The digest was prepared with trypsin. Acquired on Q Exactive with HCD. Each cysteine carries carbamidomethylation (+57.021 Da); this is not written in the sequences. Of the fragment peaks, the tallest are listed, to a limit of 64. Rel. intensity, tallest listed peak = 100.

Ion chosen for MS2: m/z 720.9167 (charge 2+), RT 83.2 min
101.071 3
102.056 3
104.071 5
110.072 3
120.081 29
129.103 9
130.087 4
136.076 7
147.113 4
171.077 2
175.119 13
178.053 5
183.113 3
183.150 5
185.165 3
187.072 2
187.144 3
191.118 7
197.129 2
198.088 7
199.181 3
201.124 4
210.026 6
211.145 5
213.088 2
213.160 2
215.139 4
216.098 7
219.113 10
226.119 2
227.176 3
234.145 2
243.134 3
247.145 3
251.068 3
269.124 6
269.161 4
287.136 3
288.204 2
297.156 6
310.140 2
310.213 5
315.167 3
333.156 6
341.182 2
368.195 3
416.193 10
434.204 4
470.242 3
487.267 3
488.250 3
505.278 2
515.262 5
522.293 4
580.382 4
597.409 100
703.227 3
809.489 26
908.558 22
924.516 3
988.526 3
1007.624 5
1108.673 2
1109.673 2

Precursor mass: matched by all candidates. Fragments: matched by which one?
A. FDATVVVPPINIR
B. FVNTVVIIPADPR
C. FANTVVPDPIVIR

C - FANTVVPDPIVIR. A count of matched b and y ions gives 2 for A, 2 for B and 10 for C.

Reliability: 99%
Labelled peaks: 175.12 y1 | 288.20 y2 | 597.41 y5 | 809.49 y7 | 908.56 y8 | 1007.62 y9 | 1108.67 y10 | 219.11 b2 | 333.16 b3 | 434.20 b4 | 580.38 y5-NH3 | 416.19 b4-H2O | 515.26 b5-H2O | 191.12 a2 | 183.11 int. TV-H2O | 183.15 int. PI-CO | 185.17 int. IV-CO | 197.13 int. VP | 198.09 int. NT-H2O | 201.12 int. TV | 211.15 int. PI | 213.09 int. PD | 213.16 int. IV | 216.10 int. NT | 269.12 int. ANT-H2O | 287.14 int. ANT | 297.16 int. NTV-H2O | 310.14 int. PDP | 310.21 int. PIV | 315.17 int. NTV | 522.29 int. PDPIV | 120.08 imm. F | 1109.67 y10 M+1